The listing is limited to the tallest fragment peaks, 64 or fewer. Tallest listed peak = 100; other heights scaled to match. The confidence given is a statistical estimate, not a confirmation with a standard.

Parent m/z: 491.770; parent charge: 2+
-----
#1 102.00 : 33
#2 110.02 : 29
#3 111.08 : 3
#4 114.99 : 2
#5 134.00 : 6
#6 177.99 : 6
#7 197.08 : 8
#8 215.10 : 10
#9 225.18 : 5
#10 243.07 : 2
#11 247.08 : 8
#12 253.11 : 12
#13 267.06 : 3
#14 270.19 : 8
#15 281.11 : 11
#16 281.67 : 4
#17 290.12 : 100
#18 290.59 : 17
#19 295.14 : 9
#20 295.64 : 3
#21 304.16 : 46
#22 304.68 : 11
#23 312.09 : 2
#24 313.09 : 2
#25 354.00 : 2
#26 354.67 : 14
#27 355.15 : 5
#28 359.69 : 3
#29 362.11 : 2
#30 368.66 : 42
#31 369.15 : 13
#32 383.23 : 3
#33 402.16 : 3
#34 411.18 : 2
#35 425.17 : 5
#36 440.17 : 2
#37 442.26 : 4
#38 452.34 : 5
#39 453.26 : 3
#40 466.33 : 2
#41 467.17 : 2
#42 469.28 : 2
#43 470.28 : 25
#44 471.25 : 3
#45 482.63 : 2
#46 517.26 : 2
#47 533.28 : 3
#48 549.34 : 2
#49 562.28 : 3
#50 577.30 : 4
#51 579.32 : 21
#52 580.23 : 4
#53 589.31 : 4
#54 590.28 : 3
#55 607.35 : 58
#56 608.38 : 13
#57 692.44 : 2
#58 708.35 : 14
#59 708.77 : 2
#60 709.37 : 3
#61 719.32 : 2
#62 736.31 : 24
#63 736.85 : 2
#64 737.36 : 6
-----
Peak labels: y1 +D 134.00, y2 +L 247.08, b2 +IR 270.19, b3 +I 383.23, b4 +S 470.28, b5 +H 607.35, b5 2+ 304.16, b6 +E 736.31, b6 2+ 368.66, b2-NH3 253.11, b4-H2O 452.34, b5-H2O 589.31, b6-NH3 719.32, a4 442.26, a5 579.32, a6 708.35, imm. H 110.02, b4 13C 471.25, b5 13C 608.38
Sequence: IRISHELD
How sure: 99%
Mods: none; Formula: C42H71N13O14; Calculated mass: 981.5243 Da; Neutral mass: 981.525 Da; Specificity: one end was not made by the enzyme; Stretches of unproven order: I1-R2

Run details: The proteins were cleaved with trypsin. Fragmentation used: HCD. Fragments were measured at unit resolution, so match them within 0.5 m/z.